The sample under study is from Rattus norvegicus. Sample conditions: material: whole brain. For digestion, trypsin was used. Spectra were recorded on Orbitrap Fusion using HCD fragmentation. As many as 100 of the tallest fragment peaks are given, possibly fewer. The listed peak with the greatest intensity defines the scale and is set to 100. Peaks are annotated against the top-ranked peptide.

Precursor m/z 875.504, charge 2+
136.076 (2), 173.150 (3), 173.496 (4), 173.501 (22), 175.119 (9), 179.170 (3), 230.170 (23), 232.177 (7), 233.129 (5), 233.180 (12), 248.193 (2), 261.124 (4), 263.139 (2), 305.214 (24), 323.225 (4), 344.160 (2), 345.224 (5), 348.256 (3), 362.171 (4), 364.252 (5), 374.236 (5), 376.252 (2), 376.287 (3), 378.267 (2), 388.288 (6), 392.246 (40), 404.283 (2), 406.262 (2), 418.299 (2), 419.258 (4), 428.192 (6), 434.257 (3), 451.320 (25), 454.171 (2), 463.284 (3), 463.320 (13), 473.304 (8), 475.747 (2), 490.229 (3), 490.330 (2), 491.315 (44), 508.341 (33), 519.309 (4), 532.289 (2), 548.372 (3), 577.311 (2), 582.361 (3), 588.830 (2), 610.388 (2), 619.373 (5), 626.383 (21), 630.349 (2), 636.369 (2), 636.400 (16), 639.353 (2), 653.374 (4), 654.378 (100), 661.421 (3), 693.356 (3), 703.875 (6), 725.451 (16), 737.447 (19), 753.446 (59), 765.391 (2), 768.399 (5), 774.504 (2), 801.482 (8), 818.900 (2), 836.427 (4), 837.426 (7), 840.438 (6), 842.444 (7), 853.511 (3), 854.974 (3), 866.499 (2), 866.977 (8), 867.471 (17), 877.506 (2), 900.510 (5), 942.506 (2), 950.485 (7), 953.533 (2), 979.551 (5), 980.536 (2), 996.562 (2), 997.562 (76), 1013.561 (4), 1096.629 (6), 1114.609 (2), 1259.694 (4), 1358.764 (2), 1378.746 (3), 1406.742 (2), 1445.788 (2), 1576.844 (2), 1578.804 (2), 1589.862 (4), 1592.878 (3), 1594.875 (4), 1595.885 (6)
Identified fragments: 136.076: Y immonium, 233.129: PY-CO internal, 261.124: PY internal, 263.139: VY internal, 305.214: cleaved tag, 344.160: PYT-H2O internal, 362.171: PYT internal, 364.252: a1, 392.246: b1, 451.320: y1, 463.320: a2, 473.304: b2-H2O, 490.229: PYTQ internal, 490.330: y2-H2O, 491.315: b2, 508.341: y2, 619.373: y3-NH3, 626.383: a3, 630.349: y8(2+), 636.369: b3-H2O, 636.400: y3, 654.378: b3, 725.451: a4, 737.447: y4, 753.446: b4, 866.499: prec-H2O(2+), 900.510: y5, 979.551: y6-H2O, 980.536: y6-NH3, 997.562: y6, 1013.561: b6, 1096.629: y7, 1114.609: b7, 1259.694: y8, 1358.764: y9
Top candidate: [TMTpro]-SVYVPYTQGK[TMTpro] - 99%
Calculated mass: 1748.9958 Da; Bonds covered: 9 of 9; Protein match: Beta-secretase 1 (Bace1, P56819); Protein positions: 127-136; Taxon: Rattus norvegicus; Measured neutral mass: 1748.993 Da